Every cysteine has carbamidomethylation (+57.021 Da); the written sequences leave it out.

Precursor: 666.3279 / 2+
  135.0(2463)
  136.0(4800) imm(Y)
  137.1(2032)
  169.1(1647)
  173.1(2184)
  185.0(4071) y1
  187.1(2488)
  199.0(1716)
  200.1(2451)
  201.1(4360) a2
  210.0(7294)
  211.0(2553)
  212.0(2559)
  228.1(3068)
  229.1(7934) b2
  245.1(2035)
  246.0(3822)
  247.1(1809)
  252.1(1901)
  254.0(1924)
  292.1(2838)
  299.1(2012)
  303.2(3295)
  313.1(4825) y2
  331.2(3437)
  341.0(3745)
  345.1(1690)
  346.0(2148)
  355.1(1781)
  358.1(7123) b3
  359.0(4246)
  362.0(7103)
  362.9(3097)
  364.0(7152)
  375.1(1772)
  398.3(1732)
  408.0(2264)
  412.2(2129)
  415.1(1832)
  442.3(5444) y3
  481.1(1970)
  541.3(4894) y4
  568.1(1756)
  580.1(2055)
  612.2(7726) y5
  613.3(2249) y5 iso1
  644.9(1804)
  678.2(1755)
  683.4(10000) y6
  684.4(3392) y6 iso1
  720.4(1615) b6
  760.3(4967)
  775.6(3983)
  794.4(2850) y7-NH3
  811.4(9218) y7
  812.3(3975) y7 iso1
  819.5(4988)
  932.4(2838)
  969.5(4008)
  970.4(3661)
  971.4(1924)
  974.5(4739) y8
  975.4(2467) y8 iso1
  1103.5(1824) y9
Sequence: LDEYQAAVEQR(+10)
Posterior probability: 0.99
Close rivals: none found
Modifications: a heavy SILAC label on R11
Formula: C50[13C]6H88N12[15N]4O21
Precursor error: +1.5 ppm
Intensity explained: 42%
Backbone bonds with an ion: 9 of 10
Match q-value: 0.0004

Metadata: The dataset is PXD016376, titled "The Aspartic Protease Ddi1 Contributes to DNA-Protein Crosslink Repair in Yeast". Species sampled: Saccharomyces cerevisiae. Recorded for this sample: material: chromatin fraction. The proteins were cleaved with trypsin. The fragmentation method was HCD, and the measurements were made on Orbitrap Fusion. Expect fragment mass errors of up to 0.5 m/z.